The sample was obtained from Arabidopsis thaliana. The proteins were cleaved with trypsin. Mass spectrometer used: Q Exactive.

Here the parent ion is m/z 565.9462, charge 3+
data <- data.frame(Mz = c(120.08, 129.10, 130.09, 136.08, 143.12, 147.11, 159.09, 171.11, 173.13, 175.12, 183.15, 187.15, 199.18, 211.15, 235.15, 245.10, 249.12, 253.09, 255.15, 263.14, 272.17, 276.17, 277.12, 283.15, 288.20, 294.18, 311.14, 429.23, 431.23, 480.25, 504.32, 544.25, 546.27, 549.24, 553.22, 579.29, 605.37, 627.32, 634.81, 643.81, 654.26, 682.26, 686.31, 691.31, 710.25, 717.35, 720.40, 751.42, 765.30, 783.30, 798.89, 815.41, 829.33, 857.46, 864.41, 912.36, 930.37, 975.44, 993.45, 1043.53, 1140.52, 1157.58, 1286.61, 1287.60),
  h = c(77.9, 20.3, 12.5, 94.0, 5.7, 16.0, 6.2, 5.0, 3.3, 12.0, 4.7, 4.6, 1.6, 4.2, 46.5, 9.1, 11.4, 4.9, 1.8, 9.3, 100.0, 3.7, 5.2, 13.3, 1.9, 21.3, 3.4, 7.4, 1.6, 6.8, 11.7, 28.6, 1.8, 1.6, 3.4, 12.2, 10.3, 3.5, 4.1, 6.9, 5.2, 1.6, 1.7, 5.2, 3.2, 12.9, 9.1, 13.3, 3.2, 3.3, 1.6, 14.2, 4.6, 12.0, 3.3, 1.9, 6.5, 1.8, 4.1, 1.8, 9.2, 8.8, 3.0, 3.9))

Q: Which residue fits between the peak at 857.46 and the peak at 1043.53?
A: Peak-to-peak difference 186.07; matches tryptophan (W), residue mass 186.08.

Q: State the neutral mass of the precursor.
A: 1694.817 Da, the result of (m/z minus 1.00728) times 3.

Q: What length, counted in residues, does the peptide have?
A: Its length is 14 residues.

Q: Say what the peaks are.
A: 136.08 = Y immonium; 120.08 = F immonium; 235.15 = a2; 294.18 = y2; 129.10 = y1-H2O; 147.11 = y1; 283.15 = internal YF-CO; 717.35 = y12 2+; 130.09 = y1-NH3; 579.29 = y10 2+; 857.46 = y7; 504.32 = y4; 249.12 = internal FE-CO; 605.37 = y5; 263.14 = b2; 720.40 = y6; 1157.58 = y10; 429.23 = y7 2+; 643.81 = y11 2+; 159.09 = W immonium; 277.12 = internal FE; 253.09 = internal HD; 183.15 = internal PL-CO; 211.15 = internal PL; 634.81 = y11-H2O 2+; 276.17 = y2-H2O; 311.14 = internal YF; 1286.61 = y11; 1043.53 = y8; 798.89 = y13 2+

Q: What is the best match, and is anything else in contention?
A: VYFEGGWHDTPLFK, firm, 99%

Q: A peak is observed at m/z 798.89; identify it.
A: The identity of the m/z 798.89 peak is y13 2+: the last 13 residues (YFEGGWHDTPLFK), charge 2+.

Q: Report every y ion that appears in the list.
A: y1, y2, y4, y5, y6, y7, y8, y10, y11, y12 and y13.

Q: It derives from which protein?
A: 5-oxoprolinase 1 (OXP1, Q9FIZ7), residues 665 to 678; the same sequence is also encoded elsewhere (other genes: 4).

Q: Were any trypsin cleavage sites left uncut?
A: Missed sites: 0.